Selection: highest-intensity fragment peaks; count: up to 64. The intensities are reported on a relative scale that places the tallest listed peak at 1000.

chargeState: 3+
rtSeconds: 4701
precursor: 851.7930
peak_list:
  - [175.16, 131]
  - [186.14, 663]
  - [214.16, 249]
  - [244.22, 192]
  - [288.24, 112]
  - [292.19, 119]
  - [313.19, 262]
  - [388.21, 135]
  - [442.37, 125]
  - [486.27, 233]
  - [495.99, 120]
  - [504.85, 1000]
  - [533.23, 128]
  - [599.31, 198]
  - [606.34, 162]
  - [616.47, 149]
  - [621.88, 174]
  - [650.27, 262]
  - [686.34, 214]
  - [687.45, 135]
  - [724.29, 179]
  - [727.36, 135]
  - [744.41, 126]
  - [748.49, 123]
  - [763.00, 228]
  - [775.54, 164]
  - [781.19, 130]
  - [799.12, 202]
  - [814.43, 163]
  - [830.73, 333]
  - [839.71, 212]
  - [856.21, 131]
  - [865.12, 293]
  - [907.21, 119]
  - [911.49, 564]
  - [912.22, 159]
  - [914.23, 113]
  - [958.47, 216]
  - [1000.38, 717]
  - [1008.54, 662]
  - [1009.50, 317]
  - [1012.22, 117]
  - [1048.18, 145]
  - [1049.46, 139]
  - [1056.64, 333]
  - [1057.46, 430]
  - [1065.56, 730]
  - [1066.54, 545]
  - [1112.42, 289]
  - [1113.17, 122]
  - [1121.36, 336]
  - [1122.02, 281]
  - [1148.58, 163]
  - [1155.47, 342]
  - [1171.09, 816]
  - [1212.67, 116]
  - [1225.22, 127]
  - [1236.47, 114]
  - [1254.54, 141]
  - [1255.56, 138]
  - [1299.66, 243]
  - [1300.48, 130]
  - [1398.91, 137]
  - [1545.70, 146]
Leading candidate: IKDEIGAEVTVVSM(ox)GPPQAEVVLR
Estimated probability: 0.99
Also possible: nothing close
Modified residues: oxidation on M14; Chemical formula: C111H189N29O37S; Theoretical neutral mass: 2552.3520 Da; Precursor mass error: +2.0 ppm; Matched intensity: 46%; Protein match: Electron transfer flavoprotein small subunit (HMPREF0389_00743, D6GPX0); Position in protein: 48-71; Species: Filifactor alocis; Residues the ladder does not order: I1-I5, G6-A7, E8-T10, A19-E20
Fragment matches:
- 175.16: y1
- 214.16: a2
- 288.24: y2
- 486.27: y4
- 504.85: y9(2+)
- 533.23: y10(2+)
- 599.31: b5
- 650.27: y12(2+)
- 686.34: y6
- 727.36: b7
- 814.43: y7
- 911.49: y8
- 914.23: y17(2+)
- 1008.54: y9
- 1009.50: y9+i
- 1056.64: b10
- 1065.56: y10
- 1066.54: y10+i
- 1155.47: b11
- 1212.67: y11
- 1254.54: b12
- 1255.56: b12+i
- 1299.66: y12
- 1300.48: y12+i
- 1545.70: b15

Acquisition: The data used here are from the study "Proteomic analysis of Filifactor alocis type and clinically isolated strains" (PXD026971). The biological source of the sample is Filifactor alocis. Conditions of this sample: material: cells; medium: fastidious anaerobe agar; time: 3 days; extract: tryptic digest (PreOmics iST). Peptides were generated by digestion with trypsin. The measurements used Orbitrap Fusion as the mass spectrometer and HCD for fragmentation. Fragment masses are of low resolution, good to about 0.5 m/z.